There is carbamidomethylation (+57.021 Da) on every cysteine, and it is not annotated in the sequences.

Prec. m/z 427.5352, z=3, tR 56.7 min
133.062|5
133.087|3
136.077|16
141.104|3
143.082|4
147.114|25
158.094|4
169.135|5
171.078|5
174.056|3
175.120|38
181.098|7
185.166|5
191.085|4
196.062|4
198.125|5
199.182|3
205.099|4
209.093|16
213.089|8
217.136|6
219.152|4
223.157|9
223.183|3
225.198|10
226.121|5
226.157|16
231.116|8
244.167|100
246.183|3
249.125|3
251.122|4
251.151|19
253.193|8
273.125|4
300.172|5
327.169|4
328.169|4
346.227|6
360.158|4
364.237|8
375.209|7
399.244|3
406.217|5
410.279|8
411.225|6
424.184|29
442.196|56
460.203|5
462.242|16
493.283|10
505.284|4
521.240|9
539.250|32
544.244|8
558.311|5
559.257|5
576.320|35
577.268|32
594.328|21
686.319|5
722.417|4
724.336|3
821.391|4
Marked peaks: {"y1 +K": 147.114, "y2 +P": 244.167, "y3 +M": 375.209, "y4 +S": 462.242, "y5 +D": 577.268, "y6 +F": 724.336, "y7 +P": 821.391, "b4": 460.203, "y2-H2O": 226.157, "y5-H2O": 559.257, "b3-H2O": 327.169, "b4-H2O": 442.196, "b5-H2O": 539.250, "b6-H2O": 686.319, "DP internal": 213.089, "DPF internal": 360.158}
Candidate peptides:
1. ESKDPFDSMPK [0.99]
Modified residues: none
Monoisotopic mass: 1279.5755 Da
Precursor error: +6.5 ppm
Cleavages seen: 7 of 10
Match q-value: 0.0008
Residues whose order the peaks leave open: E1-D4

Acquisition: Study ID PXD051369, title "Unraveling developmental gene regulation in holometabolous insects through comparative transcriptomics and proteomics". This sample is of Bombyx mori origin. The sample: material: whole animal; time: egg, freshly laid (white); stage: egg. Proteins were subjected to digestion with trypsin. Run on Orbitrap Exploris 480, fragmented with HCD.